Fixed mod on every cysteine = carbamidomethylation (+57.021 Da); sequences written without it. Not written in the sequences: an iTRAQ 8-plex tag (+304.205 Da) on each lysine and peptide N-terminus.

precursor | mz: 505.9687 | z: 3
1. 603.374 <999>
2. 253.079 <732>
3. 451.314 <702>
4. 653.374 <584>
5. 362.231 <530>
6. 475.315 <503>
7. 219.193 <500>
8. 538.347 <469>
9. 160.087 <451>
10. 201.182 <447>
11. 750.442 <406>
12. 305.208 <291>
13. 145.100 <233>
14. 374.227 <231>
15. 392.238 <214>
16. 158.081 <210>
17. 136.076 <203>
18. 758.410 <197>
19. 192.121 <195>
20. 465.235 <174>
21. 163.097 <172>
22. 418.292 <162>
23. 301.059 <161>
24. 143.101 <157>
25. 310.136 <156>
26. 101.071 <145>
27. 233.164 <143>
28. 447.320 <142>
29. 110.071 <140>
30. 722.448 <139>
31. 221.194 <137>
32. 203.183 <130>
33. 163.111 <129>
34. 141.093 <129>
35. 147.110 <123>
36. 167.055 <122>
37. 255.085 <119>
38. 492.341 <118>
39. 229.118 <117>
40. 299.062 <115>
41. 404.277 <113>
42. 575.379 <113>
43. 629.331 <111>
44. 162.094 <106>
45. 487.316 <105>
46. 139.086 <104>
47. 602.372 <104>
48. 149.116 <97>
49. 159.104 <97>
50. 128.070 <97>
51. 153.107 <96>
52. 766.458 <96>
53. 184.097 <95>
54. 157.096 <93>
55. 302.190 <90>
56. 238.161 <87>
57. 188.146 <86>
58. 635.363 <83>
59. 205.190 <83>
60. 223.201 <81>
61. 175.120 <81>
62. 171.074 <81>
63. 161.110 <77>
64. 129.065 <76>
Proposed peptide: GLQFIDSK (confidence 0.50); alternatively GLQFLDSK (confidence 0.50)
These differ only by I and L, which have the same mass.
Labelled peaks under the best match: {"imm. Q": 101.07, "whole tag": 305.21, "b_1": 362.23, "a_2": 447.32, "y_1": 451.31, "b_2": 475.32, "y_2": 538.35, "a_3": 575.38, "b_3": 603.37, "y_3-H2O": 635.36, "y_3": 653.37, "a_4": 722.45, "b_4": 750.44, "y_4": 766.46}

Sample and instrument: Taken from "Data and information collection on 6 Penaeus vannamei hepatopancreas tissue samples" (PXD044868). Taxonomy: Penaeus vannamei. Sample details: material: hepatopancreas; treatment: white spot syndrome virus infection; time: 12 h post infection. Enzyme: trypsin. Analysis was carried out on Q Exactive HF.